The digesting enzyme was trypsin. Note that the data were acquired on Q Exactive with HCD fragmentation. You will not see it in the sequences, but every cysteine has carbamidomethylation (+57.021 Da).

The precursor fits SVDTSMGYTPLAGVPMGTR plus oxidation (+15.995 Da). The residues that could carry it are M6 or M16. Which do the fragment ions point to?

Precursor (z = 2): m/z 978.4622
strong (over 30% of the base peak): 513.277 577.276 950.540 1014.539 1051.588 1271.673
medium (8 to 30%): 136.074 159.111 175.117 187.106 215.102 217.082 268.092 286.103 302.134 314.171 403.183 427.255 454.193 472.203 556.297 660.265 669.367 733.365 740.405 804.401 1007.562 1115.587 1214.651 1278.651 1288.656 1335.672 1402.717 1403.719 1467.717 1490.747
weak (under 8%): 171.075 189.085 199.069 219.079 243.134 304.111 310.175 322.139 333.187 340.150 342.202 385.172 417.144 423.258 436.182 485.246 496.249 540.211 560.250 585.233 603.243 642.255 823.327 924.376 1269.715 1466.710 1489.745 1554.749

For y5 at 577.276, y10 at 1014.539 and y11 at 1115.587, M16 gives a match and placement on M6 gives none. The modification is placed on M16, which gives SVDTSMGYTPLAGVPM[+15.9949]GTR.

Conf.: very strong
Peak annotations: 136.074: immonium Y; 159.111: a2; 171.075: internal TS-H2O; 175.117: y1; 187.106: b2; 189.085: internal TS; 199.069: internal DT-H2O; 215.102: internal VD; 217.082: internal DT; 219.079: internal SM; 286.103: internal DTS-H2O; 302.134: b3; 304.111: internal DTS; 322.139: internal GYT; 333.187: y3; 385.172: b4-H2O; 403.183: b4; 472.203: b5-H2O; 513.277: y5-CH4SO; 560.250: y5-NH3; 577.276: y5; 603.243: b6-H2O; 660.265: b7-H2O; 669.367: y7-CH4SO; 733.365: y7; 740.405: y8-CH4SO; 804.401: y8; 823.327: b8-H2O; 924.376: b9-H2O; 950.540: y10-CH4SO; 1014.539: y10; 1051.588: y11-CH4SO; 1115.587: y11; 1214.651: y12-CH4SO; 1271.673: y13-CH4SO; 1278.651: y12; 1335.672: y13; 1402.717: y14-CH4SO; 1403.719: y14-CH4SO+i; 1466.710: y14; 1467.717: y14+i; 1489.745: y15-CH4SO; 1490.747: y15-CH4SO+i